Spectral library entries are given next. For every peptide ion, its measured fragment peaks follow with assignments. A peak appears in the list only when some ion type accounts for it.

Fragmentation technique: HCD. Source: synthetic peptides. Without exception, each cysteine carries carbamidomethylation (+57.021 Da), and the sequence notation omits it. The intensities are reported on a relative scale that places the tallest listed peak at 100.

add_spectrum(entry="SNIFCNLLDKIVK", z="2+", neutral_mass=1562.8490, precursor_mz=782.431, ions={
    202.082: (100, "b2"),
    1249.697: (67, "y10"),
    315.166: (66, "b3"),
    1102.629: (58, "y9"),
    625.351: (52, "y10²⁺"),
    681.894: (49, "y11²⁺"),
    773.920: (45, "precursor-NH3²⁺"),
    246.181: (36, "y2"),
    487.360: (36, "y4"),
    942.598: (33, "y8"),
    147.113: (31, "y1"),
    1318.683: (24, "b11"),
    1417.751: (24, "b12"),
    715.472: (18, "y6"),
    129.102: (18, "y1-H2O"),
    287.171: (16, "a3"),
    1077.507: (15, "b9"),
    602.387: (14, "y5"),
    462.234: (14, "b4"),
    773.432: (12, "precursor-H2O²⁺"),
    849.384: (12, "b7"),
    603.302: (10, "b10²⁺"),
    828.553: (10, "y7"),
    359.265: (9, "y3"),
    130.086: (9, "y1-NH3"),
    738.917: (9, "y12²⁺"),
    1085.604: (8, "y9-NH3"),
    1205.597: (8, "b10"),
    551.816: (8, "y9²⁺"),
    1362.777: (8, "y11"),
    962.473: (6, "b8"),
    1232.662: (6, "y10-NH3"),
    434.237: (6, "a4"),
    244.128: (5, "int(DK)"),
    945.448: (5, "b8-NH3"),
    659.846: (5, "b11²⁺"),
    622.264: (5, "b5"),
    925.571: (4, "y8-NH3"),
    736.311: (4, "b6"),
    185.055: (3, "b2-NH3"),
    228.170: (3, "y2-H2O"),
    821.396: (3, "a7"),
    422.149: (3, "int(FCN)")
})
Confidence: high, 99%

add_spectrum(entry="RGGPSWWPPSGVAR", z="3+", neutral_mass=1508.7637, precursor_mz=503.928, ions={
    159.092: (100, "imm. W"),
    586.330: (82, "y6"),
    683.383: (82, "y7"),
    613.320: (58, "a6"),
    641.314: (51, "b6"),
    799.401: (41, "a7"),
    175.119: (36, "y1"),
    342.195: (32, "y7²⁺"),
    455.235: (24, "b5"),
    827.393: (21, "b7"),
    293.669: (19, "y6²⁺"),
    489.279: (18, "y5"),
    666.351: (10, "y7-NH3"),
    402.247: (9, "y4"),
    228.134: (7, "int(GVA)"),
    471.267: (7, "y5-H2O"),
    569.304: (7, "y6-NH3"),
    158.092: (7, "y1-NH3"),
    112.087: (7, "imm. R-NH3")
})
Confidence: high, 99%

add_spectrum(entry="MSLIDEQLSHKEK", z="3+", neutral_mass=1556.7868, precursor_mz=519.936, ions={
    713.880: (100, "y12²⁺"),
    613.822: (76, "y10²⁺"),
    557.281: (57, "y9²⁺"),
    670.365: (50, "y11²⁺"),
    1113.553: (45, "y9"),
    191.085: (39, "a2"),
    628.341: (31, "y5"),
    201.123: (31, "int(SL)"),
    219.080: (27, "b2"),
    129.102: (27, "y1-H2O"),
    173.129: (26, "int(SL-CO)"),
    199.181: (23, "int(LI-CO)"),
    741.425: (21, "y6"),
    314.153: (19, "b3-H2O"),
    147.113: (17, "y1"),
    499.767: (17, "y8²⁺"),
    998.528: (14, "y8"),
    705.379: (13, "y12-H2O²⁺ 13C"),
    404.251: (13, "y3"),
    490.762: (13, "y8-H2O²⁺"),
    704.873: (12, "y12-H2O²⁺"),
    869.485: (11, "y7"),
    604.818: (11, "y10-H2O²⁺"),
    541.312: (11, "y4"),
    276.157: (10, "y2"),
    1226.645: (10, "y10"),
    258.145: (9, "y2-H2O"),
    110.071: (8, "imm. H"),
    852.453: (8, "y7-NH3"),
    373.134: (8, "int(DEQ)"),
    201.070: (8, "b2-H2O"),
    548.770: (8, "y9-NH3²⁺"),
    332.163: (8, "b3"),
    130.086: (7, "y1-NH3"),
    229.118: (7, "int(ID)"),
    661.359: (6, "y11-H2O²⁺"),
    245.076: (6, "int(DE)"),
    486.220: (6, "int(IDEQ)"),
    227.175: (6, "int(LI)"),
    1096.534: (5, "y9-NH3"),
    314.207: (5, "int(SLI)"),
    266.160: (5, "int(HK)"),
    1095.541: (4, "y9-H2O"),
    435.242: (4, "y7²⁺"),
    426.237: (4, "y7-H2O²⁺")
})
Confidence: high, 99%

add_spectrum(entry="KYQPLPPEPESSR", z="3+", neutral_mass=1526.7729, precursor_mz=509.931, ions={
    575.278: (100, "y5"),
    630.361: (51, "b5"),
    801.373: (35, "y7"),
    420.224: (29, "b3"),
    288.143: (24, "y5²⁺"),
    517.277: (23, "b4"),
    349.182: (23, "y3"),
    227.102: (19, "int(PE)"),
    324.155: (19, "int(PPE)"),
    478.225: (18, "y4"),
    449.717: (17, "y8²⁺"),
    898.427: (14, "y8"),
    195.113: (13, "int(PP)"),
    175.119: (12, "y1"),
    402.214: (12, "b3-H2O"),
    199.108: (12, "int(PE-CO)"),
    686.309: (9, "y6-H2O"),
    558.249: (9, "y5-NH3"),
    612.352: (8, "b5-H2O"),
    704.321: (6, "y6"),
    292.129: (6, "int(YQ)"),
    499.266: (6, "b4-H2O"),
    315.684: (6, "b5²⁺"),
    403.199: (6, "b3-NH3"),
    183.149: (5, "int(PL-CO)"),
    401.190: (5, "y7²⁺"),
    211.144: (4, "int(PL)"),
    557.266: (4, "y5-H2O"),
    314.135: (4, "int(PES)"),
    602.366: (4, "a5"),
    158.093: (4, "y1-NH3"),
    136.076: (4, "imm. Y"),
    332.156: (4, "y3-NH3"),
    292.166: (3, "b2"),
    460.214: (3, "y4-H2O"),
    262.151: (3, "y2"),
    339.202: (3, "int(QPL)"),
    727.419: (3, "b6"),
    226.119: (3, "int(QP)"),
    364.210: (3, "b6²⁺")
})
Confidence: high, 99%

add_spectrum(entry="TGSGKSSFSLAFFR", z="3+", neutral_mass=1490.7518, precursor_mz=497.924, ions={
    540.293: (100, "y4"),
    469.256: (53, "y3"),
    120.081: (28, "imm. F"),
    653.378: (27, "y5"),
    740.410: (26, "y6"),
    322.187: (16, "y2"),
    159.077: (16, "b2"),
    175.119: (14, "y1"),
    839.390: (13, "b9"),
    1061.542: (13, "y9"),
    821.380: (13, "b9-H2O"),
    305.161: (11, "y2-NH3"),
    173.129: (11, "int(SL-CO)"),
    131.082: (10, "a2"),
    186.124: (8, "int(GK)"),
    605.290: (7, "b7"),
    974.510: (7, "y8"),
    752.357: (6, "b8"),
    695.860: (5, "y13²⁺"),
    667.351: (5, "y12²⁺"),
    587.279: (4, "b7-H2O"),
    191.118: (4, "int(AF-CO)"),
    452.229: (4, "y3-NH3"),
    887.477: (4, "y7"),
    411.193: (4, "b9-H2O²⁺"),
    201.123: (4, "int(SL)"),
    734.347: (3, "b8-H2O"),
    518.257: (3, "b6"),
    219.113: (3, "int(AF)"),
    273.156: (3, "int(SGK)"),
    267.149: (3, "int(FF-CO)"),
    431.225: (3, "b5"),
    595.321: (3, "y10²⁺"),
    360.188: (3, "int(SGKS)"),
    523.267: (3, "y4-NH3"),
    157.134: (3, "int(LA-CO)"),
    1043.533: (2, "y9-H2O"),
    686.853: (2, "y13-H2O²⁺"),
    623.834: (2, "y11²⁺"),
    722.401: (2, "y6-H2O"),
    185.128: (2, "int(LA)"),
    158.092: (2, "y1-NH3"),
    207.113: (2, "b5-H2O²⁺"),
    295.144: (2, "int(FF)")
})
Confidence: high, 99%

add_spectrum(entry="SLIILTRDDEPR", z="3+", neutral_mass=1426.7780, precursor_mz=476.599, ions={
    614.338: (100, "y10²⁺"),
    557.796: (61, "y9²⁺"),
    173.129: (45, "a2"),
    501.254: (29, "y8²⁺"),
    272.172: (24, "y2"),
    201.123: (20, "b2"),
    199.181: (6, "int(LI-CO)"),
    444.710: (5, "y7²⁺"),
    314.207: (5, "b3"),
    401.214: (5, "y3"),
    227.175: (3, "int(LI)"),
    516.241: (3, "y4"),
    175.119: (2, "y1"),
    605.327: (1, "y10-H2O²⁺"),
    670.882: (1, "y11²⁺")
})
Confidence: high, 99%